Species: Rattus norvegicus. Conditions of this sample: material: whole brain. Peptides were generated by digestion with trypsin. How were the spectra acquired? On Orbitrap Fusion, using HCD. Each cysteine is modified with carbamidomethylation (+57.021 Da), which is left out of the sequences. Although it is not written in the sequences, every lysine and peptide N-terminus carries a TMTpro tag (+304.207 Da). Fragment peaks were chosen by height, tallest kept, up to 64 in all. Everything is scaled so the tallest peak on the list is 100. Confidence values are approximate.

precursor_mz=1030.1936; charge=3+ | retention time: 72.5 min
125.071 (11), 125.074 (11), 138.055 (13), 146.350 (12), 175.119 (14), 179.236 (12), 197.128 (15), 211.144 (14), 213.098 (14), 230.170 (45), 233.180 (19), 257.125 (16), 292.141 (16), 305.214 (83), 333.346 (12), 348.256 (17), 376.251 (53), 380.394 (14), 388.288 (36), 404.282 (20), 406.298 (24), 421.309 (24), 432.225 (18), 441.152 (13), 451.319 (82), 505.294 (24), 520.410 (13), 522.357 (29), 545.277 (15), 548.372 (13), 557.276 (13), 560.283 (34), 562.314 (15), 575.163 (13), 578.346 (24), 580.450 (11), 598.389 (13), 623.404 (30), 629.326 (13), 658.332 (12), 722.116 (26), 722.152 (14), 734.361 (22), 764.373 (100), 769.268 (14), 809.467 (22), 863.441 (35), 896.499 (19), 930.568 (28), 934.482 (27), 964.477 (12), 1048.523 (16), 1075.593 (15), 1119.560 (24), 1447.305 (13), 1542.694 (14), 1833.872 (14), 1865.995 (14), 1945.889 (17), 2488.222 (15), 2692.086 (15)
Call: AEGSDVANAVLDGADCIM(ox)LSGVTAK
ID confidence: very likely
Modifications: oxidation on M18
Molecular formula: C117[13C]14H220N30[15N]4O46S2
Calculated mass: 3087.5713 Da
Mass error: -4.0 ppm
Backbone bonds with an ion: 11 of 24
Protein: Pyruvate kinase (A0ABK0LH17)
Position in protein: 343-367
Species: Rattus norvegicus
Assigned peaks:
125.071 11 none
125.074 11 none
138.055 13 none
146.350 12 none
175.119 14 none
179.236 12 none
197.128 15 none
211.144 14 none
213.098 14 none
230.170 45 none
233.180 19 none
257.125 16 int ANA
292.141 16 none
305.214 83 intact tag
333.346 12 none
348.256 17 a1
376.251 53 b1
380.394 14 none
388.288 36 none
404.282 20 none
406.298 24 none
421.309 24 none
432.225 18 none
441.152 13 none
451.319 82 y1
505.294 24 b2
520.410 13 none
522.357 29 y2
545.277 15 none
548.372 13 none
557.276 13 none
560.283 34 none
562.314 15 b3
575.163 13 none
578.346 24 none
580.450 11 none
598.389 13 none
623.404 30 y3
629.326 13 none
658.332 12 none
722.116 26 none
722.152 14 none
734.361 22 none
764.373 100 b5
769.268 14 none
809.467 22 none
863.441 35 b6
896.499 19 none
930.568 28 none
934.482 27 b7
964.477 12 none
1048.523 16 b8
1075.593 15 none
1119.560 24 b9
1447.305 13 none
1542.694 14 none
1833.872 14 none
1865.995 14 none
1945.889 17 none
2488.222 15 none
2692.086 15 none